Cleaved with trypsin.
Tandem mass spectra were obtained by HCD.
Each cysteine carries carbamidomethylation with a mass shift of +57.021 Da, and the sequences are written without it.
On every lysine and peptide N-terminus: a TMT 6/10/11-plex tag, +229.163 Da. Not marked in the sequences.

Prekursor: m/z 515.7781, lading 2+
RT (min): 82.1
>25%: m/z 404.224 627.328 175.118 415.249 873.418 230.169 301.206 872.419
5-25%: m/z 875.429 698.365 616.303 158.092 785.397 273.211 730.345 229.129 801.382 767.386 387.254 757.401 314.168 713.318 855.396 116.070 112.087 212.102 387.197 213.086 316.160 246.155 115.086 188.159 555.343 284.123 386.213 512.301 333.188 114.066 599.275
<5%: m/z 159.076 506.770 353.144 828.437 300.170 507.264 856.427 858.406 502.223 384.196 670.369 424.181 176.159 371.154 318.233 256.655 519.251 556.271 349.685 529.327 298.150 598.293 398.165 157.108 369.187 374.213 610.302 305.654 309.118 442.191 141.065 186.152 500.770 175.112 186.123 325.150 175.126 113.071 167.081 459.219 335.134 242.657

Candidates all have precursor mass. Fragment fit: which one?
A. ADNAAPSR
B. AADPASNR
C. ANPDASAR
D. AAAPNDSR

Answer: C

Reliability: near certain
Peak identities:
y4 404.224
b4 627.328
y1 175.118
b2 415.249
intact tag 230.169
b1 301.206
b5 698.365
y6 616.303
y1-NH3 158.092
b6 785.397
a1 273.211
y7 730.345
y2-NH3 229.129
b6-H2O 767.386
a2 387.254
a6 757.401
y7-NH3 713.318
imm. R-NH3 112.087
int. NP 212.102
y4-NH3 387.197
int. PD 213.086
y3-NH3 316.160
y2 246.155
int. PDA 284.123
y4-H2O 386.213
b3 512.301
y3 333.188
y6-NH3 599.275
int. AS 159.076
precursor-H2O(2+) 506.770
a7 828.437
precursor-NH3(2+) 507.264
b7 856.427
y5-NH3 502.223
a5 670.369
int. PDAS 371.154
y5 519.251
y6-H2O 598.293
int. NPDA 398.165
y1-H2O 157.108
b4-NH3 610.302
int. PDASA 442.191
int. AS-H2O 141.065